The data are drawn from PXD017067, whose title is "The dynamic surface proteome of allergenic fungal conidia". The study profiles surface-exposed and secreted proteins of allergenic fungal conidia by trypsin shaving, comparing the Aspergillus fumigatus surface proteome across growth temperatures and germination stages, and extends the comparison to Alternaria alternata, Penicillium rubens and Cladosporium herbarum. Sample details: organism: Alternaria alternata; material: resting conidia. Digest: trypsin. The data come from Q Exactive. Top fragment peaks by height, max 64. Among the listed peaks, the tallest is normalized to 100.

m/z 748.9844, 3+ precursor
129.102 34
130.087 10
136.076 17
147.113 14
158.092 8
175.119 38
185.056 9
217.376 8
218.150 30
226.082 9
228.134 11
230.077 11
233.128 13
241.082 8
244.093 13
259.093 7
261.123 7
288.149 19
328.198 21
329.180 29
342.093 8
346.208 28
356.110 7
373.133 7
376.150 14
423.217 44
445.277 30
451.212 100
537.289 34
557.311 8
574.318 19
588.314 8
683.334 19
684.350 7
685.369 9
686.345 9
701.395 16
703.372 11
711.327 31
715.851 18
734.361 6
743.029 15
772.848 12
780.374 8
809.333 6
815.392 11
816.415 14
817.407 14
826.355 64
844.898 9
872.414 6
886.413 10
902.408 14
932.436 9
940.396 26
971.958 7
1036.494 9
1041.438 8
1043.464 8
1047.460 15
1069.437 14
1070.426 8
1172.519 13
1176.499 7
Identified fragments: {"y1+": 147.11, "y2+": 218.15, "y3+": 346.21, "y4+": 445.28, "y5+": 574.32, "y7+": 817.41, "y8+": 932.44, "y9+": 1047.46, "y10+": 1176.50, "b2+": 288.15, "b3+": 451.21, "b5+": 711.33, "b6+": 826.36, "b7+": 940.40, "b8+": 1069.44, "y1-H2O+": 129.10, "y1-NH3+": 130.09, "y3-H2O+": 328.20, "y3-NH3+": 329.18, "b6-NH3+": 809.33, "a3+": 423.22, "a5+": 683.33, "internal-NE-H2O": 226.08, "internal-VQ": 228.13, "internal-DN": 230.08, "internal-YP-CO": 233.13, "internal-EE-H2O": 241.08, "internal-NE": 244.09, "internal-EE": 259.09, "internal-YP": 261.12, "internal-NEE": 373.13, "internal-PYD": 376.15, "imm. Y": 136.08}
Call: RMYPYDNEEDDNEEVQAK
Assignment confidence: 0.99
Molecular formula: C93H137N25O38S; Intensity explained: 66%; Bond coverage: 14 of 17; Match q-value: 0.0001; Cleavage: one end was not made by the enzyme; Residues the ladder does not order: R1-M2, P4-Y5, N12-E13